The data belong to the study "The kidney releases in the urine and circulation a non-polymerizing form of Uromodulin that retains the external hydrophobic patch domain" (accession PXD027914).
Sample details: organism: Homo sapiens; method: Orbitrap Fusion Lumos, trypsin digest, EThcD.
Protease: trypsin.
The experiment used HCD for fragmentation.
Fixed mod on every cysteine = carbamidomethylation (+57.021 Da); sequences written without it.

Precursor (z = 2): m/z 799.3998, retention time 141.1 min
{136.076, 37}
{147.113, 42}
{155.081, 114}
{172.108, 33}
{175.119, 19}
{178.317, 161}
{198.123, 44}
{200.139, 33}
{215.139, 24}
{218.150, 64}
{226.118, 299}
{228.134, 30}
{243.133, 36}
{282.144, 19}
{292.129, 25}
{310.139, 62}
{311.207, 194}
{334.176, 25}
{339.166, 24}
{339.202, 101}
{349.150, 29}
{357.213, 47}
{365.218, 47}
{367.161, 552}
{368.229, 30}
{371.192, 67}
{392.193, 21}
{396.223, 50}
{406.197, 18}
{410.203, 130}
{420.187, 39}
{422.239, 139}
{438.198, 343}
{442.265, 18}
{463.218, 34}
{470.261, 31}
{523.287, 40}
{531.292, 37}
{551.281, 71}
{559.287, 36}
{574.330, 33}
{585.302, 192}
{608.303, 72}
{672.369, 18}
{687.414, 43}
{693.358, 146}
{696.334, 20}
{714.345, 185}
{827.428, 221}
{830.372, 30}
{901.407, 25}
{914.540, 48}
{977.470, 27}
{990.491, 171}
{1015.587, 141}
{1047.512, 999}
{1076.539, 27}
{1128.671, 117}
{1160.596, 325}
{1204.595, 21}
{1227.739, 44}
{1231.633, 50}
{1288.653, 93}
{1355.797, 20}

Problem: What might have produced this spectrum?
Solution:
1. [Gln->pyro-Glu]-QTPGAIGYIEYGFAK, high

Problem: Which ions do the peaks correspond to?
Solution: 147.113 y1, 218.150 y2, 365.218 y3, 422.239 y4, 585.302 y5, 714.345 y6, 827.428 y7, 990.491 y8, 1047.512 y9, 1160.596 y10, 1231.633 y11, 1288.653 y12, 693.358 y13++, 310.139 b3, 367.161 b4, 438.198 b5, 551.281 b6, 608.303 b7, 200.139 y2-H2O, 696.334 y6-H2O, 292.129 b3-H2O, 349.150 b4-H2O, 420.187 b5-H2O, 282.144 a3, 339.166 a4, 410.203 a5, 523.287 a6, 155.081 int. PG, 215.139 int. IE-CO, 226.118 int. PGA, 243.133 int. IE, 334.176 int. IGY, 339.202 int. PGAI, 396.223 int. PGAIG, 406.197 int. YIE, 463.218 int. GYIE, 559.287 int. PGAIGY, 136.076 immonium Y

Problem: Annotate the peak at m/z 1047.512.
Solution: m/z 1047.512 is assigned as y9, that is, the last 9 residues (GYIEYGFAK), charge 1+.

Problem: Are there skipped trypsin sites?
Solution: Zero missed sites.

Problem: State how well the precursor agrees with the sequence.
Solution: By calculation the m/z is 799.3985, which means an error of +1.6 ppm.